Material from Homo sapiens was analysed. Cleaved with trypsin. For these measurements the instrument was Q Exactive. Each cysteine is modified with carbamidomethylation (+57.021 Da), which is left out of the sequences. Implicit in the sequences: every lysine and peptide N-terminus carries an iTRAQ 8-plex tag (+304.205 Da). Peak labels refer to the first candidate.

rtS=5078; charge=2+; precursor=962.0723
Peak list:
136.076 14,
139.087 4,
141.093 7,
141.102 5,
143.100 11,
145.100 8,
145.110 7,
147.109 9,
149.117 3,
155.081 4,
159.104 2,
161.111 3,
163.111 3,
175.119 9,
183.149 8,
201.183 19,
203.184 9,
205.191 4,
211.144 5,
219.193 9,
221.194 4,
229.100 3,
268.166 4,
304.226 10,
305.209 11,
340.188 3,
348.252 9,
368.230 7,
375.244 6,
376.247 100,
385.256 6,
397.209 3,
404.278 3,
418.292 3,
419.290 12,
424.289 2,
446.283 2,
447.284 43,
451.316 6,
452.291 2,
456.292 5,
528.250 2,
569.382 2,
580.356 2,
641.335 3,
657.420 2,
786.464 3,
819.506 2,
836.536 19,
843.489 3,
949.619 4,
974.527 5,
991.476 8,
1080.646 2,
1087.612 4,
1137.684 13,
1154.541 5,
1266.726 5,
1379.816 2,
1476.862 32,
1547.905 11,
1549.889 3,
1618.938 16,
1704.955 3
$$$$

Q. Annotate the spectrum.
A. 175.119 [y1]; 385.256 [y3]; 456.292 [y4]; 569.382 [y5]; 836.536 [y8]; 949.619 [y9]; 1080.646 [y10]; 1137.684 [y11]; 1266.726 [y12]; 1379.816 [y13]; 1476.862 [y14]; 1547.905 [y15]; 376.247 [b1]; 447.284 [b2]; 657.420 [b4]; 786.464 [b5]; 843.489 [b6]; 974.527 [b7]; 1087.612 [b8]; 368.230 [y3-NH3]; 819.506 [y8-NH3]; 1618.938 [b14-NH3]; 348.252 [a1]; 419.290 [a2]; 155.081 [int(PG)]; 183.149 [int(PL-CO)]; 211.144 [int(PL)]; 268.166 [int(LPG)]; 340.188 [int(PLQ(deam))]; 397.209 [int(PLQ(deam)G)]; 528.250 [int(PLQ(deam)GM)]; 641.335 [int(PLQ(deam)GML)]

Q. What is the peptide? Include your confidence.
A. AAPLQ(deam)GMLPGLLAPLR
Estimated confidence: high, 99%